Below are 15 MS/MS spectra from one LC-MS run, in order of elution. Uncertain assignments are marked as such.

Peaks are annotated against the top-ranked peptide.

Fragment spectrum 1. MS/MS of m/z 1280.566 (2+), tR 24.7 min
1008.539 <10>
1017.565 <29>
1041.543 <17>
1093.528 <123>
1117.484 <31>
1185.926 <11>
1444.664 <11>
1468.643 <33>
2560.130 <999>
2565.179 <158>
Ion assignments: 2560.130 -> parent
Leading candidate: M[Oxidation]AEESSSSSSSSSPTAATSQQQQLK
ID confidence: low
Measured neutral mass: 2559.117 Da

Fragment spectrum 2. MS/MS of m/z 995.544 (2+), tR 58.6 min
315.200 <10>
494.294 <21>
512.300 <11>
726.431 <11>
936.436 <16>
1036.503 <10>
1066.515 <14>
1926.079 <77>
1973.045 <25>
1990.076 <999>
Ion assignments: 1990.076 -> parent, 494.294 -> b5-H2O, 936.436 -> y10, 512.300 -> b5, 726.431 -> b7, 315.200 -> y3
Leading candidate: SPITIITTKVM[Oxidation]TSGTGAPAK
ID confidence: low
Measured neutral mass: 1989.073 Da

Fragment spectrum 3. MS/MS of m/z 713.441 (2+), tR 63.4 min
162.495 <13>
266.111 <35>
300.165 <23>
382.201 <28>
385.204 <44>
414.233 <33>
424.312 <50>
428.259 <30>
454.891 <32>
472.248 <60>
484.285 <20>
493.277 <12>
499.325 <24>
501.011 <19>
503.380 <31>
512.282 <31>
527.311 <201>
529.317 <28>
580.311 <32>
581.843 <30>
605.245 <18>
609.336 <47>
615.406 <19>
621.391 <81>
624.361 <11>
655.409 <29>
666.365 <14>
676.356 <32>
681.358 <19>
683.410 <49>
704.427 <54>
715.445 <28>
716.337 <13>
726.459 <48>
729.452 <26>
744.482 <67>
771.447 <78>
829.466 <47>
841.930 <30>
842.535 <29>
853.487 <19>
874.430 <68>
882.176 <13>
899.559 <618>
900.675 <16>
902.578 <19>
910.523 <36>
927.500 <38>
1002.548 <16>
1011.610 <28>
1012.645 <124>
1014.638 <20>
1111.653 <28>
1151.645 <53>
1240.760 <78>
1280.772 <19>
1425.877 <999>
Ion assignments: 1425.877 -> parent, 899.559 -> y8, 527.311 -> b5, 1012.645 -> y9, 1240.760 -> y11, 704.427 -> parent-H2O++, 683.410 -> b7, 726.459 -> y6-NH3, 414.233 -> b4, 655.409 -> a7, 842.535 -> y7, 615.406 -> y5, 666.365 -> b7-NH3
Leading candidate: GKDLIGVQNLLKK
ID confidence: high
Mods: none; Monoisotopic mass: 1424.8715 Da; Measured neutral mass: 1424.867 Da

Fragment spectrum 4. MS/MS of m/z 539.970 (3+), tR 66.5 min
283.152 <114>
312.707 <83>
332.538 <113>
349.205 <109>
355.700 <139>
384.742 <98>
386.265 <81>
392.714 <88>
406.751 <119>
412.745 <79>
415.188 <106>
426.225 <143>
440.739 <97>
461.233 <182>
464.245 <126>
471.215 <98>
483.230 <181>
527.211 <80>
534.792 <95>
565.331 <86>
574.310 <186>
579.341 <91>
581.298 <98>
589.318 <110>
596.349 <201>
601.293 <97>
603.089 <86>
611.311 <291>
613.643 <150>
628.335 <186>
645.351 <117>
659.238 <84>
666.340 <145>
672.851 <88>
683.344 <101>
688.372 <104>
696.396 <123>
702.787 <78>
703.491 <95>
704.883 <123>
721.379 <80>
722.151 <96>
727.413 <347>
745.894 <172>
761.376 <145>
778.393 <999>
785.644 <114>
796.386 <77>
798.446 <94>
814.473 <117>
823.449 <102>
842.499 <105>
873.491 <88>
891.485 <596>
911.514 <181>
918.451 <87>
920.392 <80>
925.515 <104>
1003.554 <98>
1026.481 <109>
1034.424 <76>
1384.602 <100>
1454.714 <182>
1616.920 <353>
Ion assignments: 778.393 -> y7, 891.485 -> y8, 727.413 -> b6, 611.311 -> b5-NH3, 574.310 -> y5, 628.335 -> b5, 461.233 -> y4, 761.376 -> y7-NH3, 355.700 -> b6-NH3++, 823.449 -> b7-NH3, 471.215 -> internal QQDV, 440.739 -> b8-NH3++, 579.341 -> b10++, 873.491 -> y8-H2O, 672.851 -> y12-NH3++, 721.379 -> y6
Leading candidate: KKQQDVLGFLEANK
ID confidence: high
Mods: none; Monoisotopic mass: 1616.8886 Da; Measured neutral mass: 1616.888 Da

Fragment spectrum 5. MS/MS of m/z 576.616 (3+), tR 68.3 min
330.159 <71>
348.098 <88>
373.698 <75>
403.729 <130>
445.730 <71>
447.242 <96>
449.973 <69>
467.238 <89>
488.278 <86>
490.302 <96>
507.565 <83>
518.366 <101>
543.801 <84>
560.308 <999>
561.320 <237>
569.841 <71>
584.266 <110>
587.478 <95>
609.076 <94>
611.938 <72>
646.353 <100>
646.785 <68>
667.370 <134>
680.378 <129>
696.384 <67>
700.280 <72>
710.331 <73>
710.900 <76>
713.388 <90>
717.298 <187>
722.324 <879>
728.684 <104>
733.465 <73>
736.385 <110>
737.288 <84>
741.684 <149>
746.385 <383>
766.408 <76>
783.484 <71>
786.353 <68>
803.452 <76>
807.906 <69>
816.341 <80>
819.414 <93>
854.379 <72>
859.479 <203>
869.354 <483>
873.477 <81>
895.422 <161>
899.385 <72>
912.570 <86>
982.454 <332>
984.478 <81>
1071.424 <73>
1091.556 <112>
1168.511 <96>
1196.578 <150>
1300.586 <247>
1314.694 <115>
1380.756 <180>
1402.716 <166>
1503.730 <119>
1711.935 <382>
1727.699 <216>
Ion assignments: 560.308 -> y5, 722.324 -> b6, 869.354 -> b7, 746.385 -> y6, 982.454 -> b8, 859.479 -> y7, 1168.511 -> b9, 373.698 -> y6++, 786.353 -> y13++
Leading candidate: RPM[Oxidation]SAYM[Oxidation]LWLNASR
ID confidence: high
Mods: oxidation on M3 and oxidation on M7; Monoisotopic mass: 1726.8283 Da; Measured neutral mass: 1726.826 Da

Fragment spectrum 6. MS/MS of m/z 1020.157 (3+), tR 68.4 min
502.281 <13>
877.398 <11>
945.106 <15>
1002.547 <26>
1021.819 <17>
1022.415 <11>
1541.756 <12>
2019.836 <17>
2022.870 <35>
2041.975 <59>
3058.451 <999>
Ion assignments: 3058.451 -> parent, 1002.547 -> y9
Leading candidate: LLQIIDRDGEEEEEEEEPLDESSVKK
ID confidence: low
Measured neutral mass: 3057.449 Da

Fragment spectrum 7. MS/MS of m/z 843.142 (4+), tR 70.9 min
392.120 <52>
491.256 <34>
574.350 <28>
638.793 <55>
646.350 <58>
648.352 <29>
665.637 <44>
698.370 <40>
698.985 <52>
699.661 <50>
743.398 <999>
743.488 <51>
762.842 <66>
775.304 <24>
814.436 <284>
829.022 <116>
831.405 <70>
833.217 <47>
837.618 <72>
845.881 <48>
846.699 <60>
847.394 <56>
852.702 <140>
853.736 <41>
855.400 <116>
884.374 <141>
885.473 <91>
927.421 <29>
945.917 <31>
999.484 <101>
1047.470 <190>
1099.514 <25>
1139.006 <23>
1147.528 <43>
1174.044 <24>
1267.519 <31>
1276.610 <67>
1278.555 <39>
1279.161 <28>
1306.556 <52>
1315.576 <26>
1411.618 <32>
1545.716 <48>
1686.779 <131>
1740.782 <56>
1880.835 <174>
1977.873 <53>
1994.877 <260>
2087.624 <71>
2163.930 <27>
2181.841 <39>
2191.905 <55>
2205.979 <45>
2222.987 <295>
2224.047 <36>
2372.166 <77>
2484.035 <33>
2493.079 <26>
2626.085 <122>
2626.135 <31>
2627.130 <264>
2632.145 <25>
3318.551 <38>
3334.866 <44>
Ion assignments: 743.398 -> y7, 2222.987 -> b20, 814.436 -> y8, 2627.130 -> b24, 1994.877 -> b18, 1047.470 -> b19++, 1880.835 -> b17, 884.374 -> b16++, 852.702 -> b23+++, 829.022 -> b22+++, 885.473 -> y9, 762.842 -> b13++, 646.350 -> y6, 638.793 -> y12++, 1977.873 -> b18-NH3, 1545.716 -> b29-H2O++, 2205.979 -> b20-NH3, 665.637 -> b18+++, 1147.528 -> y11, 1278.555 -> b23++
Leading candidate: NHEEEM[Oxidation]NALRGQVGGEINVEM[Oxidation]DAAPGVDLSR
ID confidence: high
Mods: oxidation on M6 and oxidation on M21; Monoisotopic mass: 3368.5361 Da; Measured neutral mass: 3368.539 Da

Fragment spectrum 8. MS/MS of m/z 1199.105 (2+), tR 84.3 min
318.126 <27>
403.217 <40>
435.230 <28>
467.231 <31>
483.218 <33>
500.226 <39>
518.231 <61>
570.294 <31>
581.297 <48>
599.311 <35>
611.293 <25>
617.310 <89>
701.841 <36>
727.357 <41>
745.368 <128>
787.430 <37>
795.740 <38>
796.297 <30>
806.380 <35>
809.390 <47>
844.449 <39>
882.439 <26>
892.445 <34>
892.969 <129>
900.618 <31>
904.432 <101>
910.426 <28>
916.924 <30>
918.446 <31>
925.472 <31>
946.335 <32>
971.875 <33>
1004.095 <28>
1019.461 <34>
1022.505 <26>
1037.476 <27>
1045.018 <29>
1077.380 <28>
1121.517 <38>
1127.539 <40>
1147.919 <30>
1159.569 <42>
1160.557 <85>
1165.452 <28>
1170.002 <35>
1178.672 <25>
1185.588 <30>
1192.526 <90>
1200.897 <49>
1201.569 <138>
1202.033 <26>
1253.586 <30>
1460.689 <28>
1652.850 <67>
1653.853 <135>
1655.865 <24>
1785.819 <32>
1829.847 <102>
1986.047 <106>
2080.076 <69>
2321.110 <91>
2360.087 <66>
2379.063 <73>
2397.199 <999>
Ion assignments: 2397.199 -> parent, 745.368 -> b7, 617.310 -> b6, 2080.076 -> y20, 1652.850 -> y16, 727.357 -> b7-H2O, 500.226 -> b5-H2O, 844.449 -> y8, 318.126 -> b3, 882.439 -> y17-NH3++
Leading candidate: TTDLSVQPPSADLEVQAGQVDVK
ID confidence: low
Measured neutral mass: 2396.195 Da

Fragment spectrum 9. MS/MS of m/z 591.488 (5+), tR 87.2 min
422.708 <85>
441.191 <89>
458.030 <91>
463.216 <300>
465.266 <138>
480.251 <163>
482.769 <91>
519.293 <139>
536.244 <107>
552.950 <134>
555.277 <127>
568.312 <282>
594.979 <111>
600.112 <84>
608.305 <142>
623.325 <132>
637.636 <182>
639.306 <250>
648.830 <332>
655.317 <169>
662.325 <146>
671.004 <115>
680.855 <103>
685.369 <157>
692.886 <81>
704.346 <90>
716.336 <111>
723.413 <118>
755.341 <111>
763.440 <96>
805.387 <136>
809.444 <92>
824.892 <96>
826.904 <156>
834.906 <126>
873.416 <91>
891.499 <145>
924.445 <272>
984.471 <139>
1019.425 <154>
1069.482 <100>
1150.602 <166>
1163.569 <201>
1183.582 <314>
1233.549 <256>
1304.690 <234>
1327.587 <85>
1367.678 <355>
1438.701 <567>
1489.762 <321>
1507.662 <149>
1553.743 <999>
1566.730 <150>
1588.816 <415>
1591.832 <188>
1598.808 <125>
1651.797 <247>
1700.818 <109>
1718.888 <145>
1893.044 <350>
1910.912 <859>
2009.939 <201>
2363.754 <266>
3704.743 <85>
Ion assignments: 1553.743 -> y14, 1910.912 -> y17, 1438.701 -> y13, 1588.816 -> y15-CH4SO, 1367.678 -> y12, 648.830 -> y11++, 2009.939 -> y18, 637.636 -> y17+++, 480.251 -> y13+++, 826.904 -> y15++, 482.769 -> y8++, 704.346 -> y19+++
Leading candidate: GFGFVTYATVEEVDAAM[Oxidation]NARPHKVDGR
ID confidence: high
Mods: oxidation on M17; Monoisotopic mass: 2952.4188 Da; Measured neutral mass: 2952.404 Da

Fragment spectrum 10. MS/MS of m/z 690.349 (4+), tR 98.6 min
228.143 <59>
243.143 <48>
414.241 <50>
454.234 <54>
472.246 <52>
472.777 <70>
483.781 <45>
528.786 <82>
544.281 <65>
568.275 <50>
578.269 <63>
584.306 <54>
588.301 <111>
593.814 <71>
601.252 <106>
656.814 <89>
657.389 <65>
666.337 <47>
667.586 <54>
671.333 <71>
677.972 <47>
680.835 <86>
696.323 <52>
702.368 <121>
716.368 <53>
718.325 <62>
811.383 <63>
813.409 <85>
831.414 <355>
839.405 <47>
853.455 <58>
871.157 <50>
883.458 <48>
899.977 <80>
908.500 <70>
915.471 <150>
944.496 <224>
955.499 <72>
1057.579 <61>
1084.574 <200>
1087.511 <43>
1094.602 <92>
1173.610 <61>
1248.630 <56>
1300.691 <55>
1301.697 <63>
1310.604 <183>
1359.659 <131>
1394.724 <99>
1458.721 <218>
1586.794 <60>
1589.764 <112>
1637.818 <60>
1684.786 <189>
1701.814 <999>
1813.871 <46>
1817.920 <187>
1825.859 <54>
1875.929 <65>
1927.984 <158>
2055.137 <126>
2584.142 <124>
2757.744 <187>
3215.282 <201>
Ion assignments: 1701.814 -> b14, 831.414 -> y7, 944.496 -> y8, 1458.721 -> b12, 1084.574 -> b9, 1684.786 -> b14-NH3, 1927.984 -> b16, 1359.659 -> b11, 702.368 -> y6, 1394.724 -> b12-CH4SO, 813.409 -> y7-H2O, 955.499 -> b16-H2O++, 671.333 -> b11-H2O++, 1301.697 -> y11 13C, 1057.579 -> y9, 1637.818 -> b14-CH4SO, 1586.794 -> b13, 1300.691 -> y11, 243.143 -> internal NK
Leading candidate: RVNKEESLQM[Oxidation]QVQDILEQNEALK
ID confidence: high
Mods: oxidation on M10; Monoisotopic mass: 2757.3967 Da; Measured neutral mass: 2757.367 Da

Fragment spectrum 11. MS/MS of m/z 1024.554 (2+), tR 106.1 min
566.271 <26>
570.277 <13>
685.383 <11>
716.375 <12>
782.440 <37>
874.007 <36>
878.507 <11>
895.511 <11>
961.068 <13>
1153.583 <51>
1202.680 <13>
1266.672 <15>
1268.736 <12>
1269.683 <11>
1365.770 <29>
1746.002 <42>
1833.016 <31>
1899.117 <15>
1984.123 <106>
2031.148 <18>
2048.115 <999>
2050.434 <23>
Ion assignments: 2048.115 -> parent, 1153.583 -> y10, 1746.002 -> y16, 782.440 -> b9, 1833.016 -> y17, 1365.770 -> y12, 566.271 -> y4, 1266.672 -> y11, 570.277 -> b7, 1202.680 -> y11-CH4SO, 895.511 -> b10
Leading candidate: GASSPGILVLTTGLSKPFM[Oxidation]R
ID confidence: high
Mods: oxidation on M19; Monoisotopic mass: 2047.1136 Da; Measured neutral mass: 2047.093 Da

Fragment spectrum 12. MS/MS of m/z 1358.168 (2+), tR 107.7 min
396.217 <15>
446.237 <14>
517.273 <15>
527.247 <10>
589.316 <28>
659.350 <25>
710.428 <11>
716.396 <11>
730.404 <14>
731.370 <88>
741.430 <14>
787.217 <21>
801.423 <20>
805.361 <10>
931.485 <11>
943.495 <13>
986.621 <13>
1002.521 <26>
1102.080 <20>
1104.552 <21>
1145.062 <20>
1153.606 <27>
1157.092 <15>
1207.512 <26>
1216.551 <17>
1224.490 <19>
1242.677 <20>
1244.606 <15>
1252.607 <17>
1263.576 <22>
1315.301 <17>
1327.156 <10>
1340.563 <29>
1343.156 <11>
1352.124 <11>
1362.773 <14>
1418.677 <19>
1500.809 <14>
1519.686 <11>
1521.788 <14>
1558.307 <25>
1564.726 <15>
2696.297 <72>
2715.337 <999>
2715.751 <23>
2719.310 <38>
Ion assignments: 2715.337 -> parent, 1002.521 -> b10, 659.350 -> y7, 801.423 -> y9, 1418.677 -> b14, 517.273 -> y5, 446.237 -> y4, 943.495 -> y11, 931.485 -> b9
Leading candidate: VLNTSSLESATDEAGSPLAAAAAAAAAER
ID confidence: high
Mods: none; Monoisotopic mass: 2714.3359 Da; Measured neutral mass: 2714.321 Da

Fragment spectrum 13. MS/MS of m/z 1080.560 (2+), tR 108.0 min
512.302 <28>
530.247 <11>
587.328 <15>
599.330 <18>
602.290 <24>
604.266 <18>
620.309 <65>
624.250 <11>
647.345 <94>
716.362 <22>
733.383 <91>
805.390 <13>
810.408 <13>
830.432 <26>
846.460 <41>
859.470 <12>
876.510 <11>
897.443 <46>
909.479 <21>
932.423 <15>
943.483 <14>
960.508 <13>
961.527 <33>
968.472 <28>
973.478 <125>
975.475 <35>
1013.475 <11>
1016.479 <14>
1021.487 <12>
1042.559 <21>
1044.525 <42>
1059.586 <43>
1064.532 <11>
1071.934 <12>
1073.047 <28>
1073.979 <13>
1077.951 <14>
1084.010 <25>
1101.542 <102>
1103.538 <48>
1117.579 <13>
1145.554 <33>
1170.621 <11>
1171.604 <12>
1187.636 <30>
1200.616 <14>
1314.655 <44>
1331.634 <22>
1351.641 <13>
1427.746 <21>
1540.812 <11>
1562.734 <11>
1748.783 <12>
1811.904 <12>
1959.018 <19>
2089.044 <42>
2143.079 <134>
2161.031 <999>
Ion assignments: 973.478 -> y10, 1101.542 -> y12, 733.383 -> b7, 620.309 -> b6, 1314.655 -> y14, 1059.586 -> b10, 1044.525 -> y11, 846.460 -> b8, 1187.636 -> b12, 602.290 -> b6-H2O, 716.362 -> b7-NH3, 1042.559 -> b10-NH3, 1427.746 -> y15, 1959.018 -> y20, 1200.616 -> y13, 943.483 -> b9-NH3, 960.508 -> b9, 805.390 -> y8, 1170.621 -> b12-NH3, 1540.812 -> y16
Leading candidate: SNFSLAILNVGAPAAGM[Oxidation]NAAVR
ID confidence: high
Mods: oxidation on M17; Monoisotopic mass: 2159.1157 Da; Measured neutral mass: 2159.105 Da
Looks chimeric with: LIGEVSSGSGETFSYPDFLR, charge 2, m/z 1081.02; its peaks: 512.302 -> b5, 647.345 -> y5, 810.408 -> y6, 897.443 -> y7, 1016.479 -> b11, 1145.554 -> y9

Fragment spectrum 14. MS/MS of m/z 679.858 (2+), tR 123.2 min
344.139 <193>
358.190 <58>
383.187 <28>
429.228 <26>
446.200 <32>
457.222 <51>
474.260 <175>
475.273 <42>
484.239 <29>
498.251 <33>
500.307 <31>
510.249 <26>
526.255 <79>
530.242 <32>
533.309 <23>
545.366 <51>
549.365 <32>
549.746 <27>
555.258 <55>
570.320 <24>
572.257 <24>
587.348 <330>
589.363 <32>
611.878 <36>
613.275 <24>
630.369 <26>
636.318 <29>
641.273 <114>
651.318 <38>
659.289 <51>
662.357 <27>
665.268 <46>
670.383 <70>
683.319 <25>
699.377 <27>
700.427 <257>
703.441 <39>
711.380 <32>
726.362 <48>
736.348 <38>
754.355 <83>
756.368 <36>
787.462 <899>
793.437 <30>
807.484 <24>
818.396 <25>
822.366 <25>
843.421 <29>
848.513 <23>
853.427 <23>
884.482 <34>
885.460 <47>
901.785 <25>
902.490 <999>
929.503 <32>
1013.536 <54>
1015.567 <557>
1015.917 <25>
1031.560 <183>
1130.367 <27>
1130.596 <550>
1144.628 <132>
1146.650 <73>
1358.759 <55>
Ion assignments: 902.490 -> y8, 787.462 -> y7, 1015.567 -> y9, 1130.596 -> y10, 587.348 -> y5, 700.427 -> y6, 344.139 -> b3, 474.260 -> y4, 641.273 -> b6-H2O, 754.355 -> b7-H2O, 659.289 -> b6, 457.222 -> b4, 885.460 -> b8, 884.482 -> y8-H2O, 429.228 -> a4, 572.257 -> b5, 570.320 -> y5-NH3
Leading candidate: DLDLDSIIAEVR
ID confidence: very high
Mods: none; Monoisotopic mass: 1357.7089 Da; Measured neutral mass: 1357.701 Da

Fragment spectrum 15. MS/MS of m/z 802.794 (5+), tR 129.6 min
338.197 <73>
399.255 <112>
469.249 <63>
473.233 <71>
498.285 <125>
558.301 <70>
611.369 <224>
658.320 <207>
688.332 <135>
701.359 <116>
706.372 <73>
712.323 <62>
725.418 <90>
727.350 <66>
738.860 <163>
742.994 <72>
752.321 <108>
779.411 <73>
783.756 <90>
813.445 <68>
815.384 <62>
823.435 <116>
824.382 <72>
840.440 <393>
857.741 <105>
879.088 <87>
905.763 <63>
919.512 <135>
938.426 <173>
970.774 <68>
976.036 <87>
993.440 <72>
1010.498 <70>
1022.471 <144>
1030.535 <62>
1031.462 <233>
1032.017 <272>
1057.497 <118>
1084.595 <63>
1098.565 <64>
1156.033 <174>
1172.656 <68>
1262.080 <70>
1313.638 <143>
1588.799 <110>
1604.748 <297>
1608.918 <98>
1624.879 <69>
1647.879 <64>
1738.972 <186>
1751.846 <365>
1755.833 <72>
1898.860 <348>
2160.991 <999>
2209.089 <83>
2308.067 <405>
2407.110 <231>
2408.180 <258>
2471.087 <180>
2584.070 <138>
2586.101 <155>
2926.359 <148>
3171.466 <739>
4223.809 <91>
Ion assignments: 2160.991 -> y18, 2308.067 -> y19, 840.440 -> b8, 1751.846 -> y15, 1898.860 -> y16, 1604.748 -> y14, 1031.462 -> y17++, 2407.110 -> y20-CH4SO, 611.369 -> b6, 2471.087 -> y20, 938.426 -> y23+++, 738.860 -> y13++, 2926.359 -> y24, 1022.471 -> y17-H2O++, 1313.638 -> y12, 498.285 -> b5, 1057.497 -> y26+++, 823.435 -> b8-NH3, 725.418 -> b7, 824.382 -> y20+++, 473.233 -> internal DPFI
Leading candidate: VDIVAINDPFIDLNYM[Oxidation]VYM[Oxidation]FQYDSTHGKFHGTVK
ID confidence: high
Mods: oxidation on M16 and oxidation on M19; Monoisotopic mass: 4008.9066 Da; Measured neutral mass: 4008.934 Da

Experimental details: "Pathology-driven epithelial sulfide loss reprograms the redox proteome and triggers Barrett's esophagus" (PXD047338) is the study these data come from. Organism of origin: Homo sapiens. Sample details: material: esophageal biopsy. Protease for the digest: trypsin. Tandem mass spectra were obtained on timsTOF Pro 2.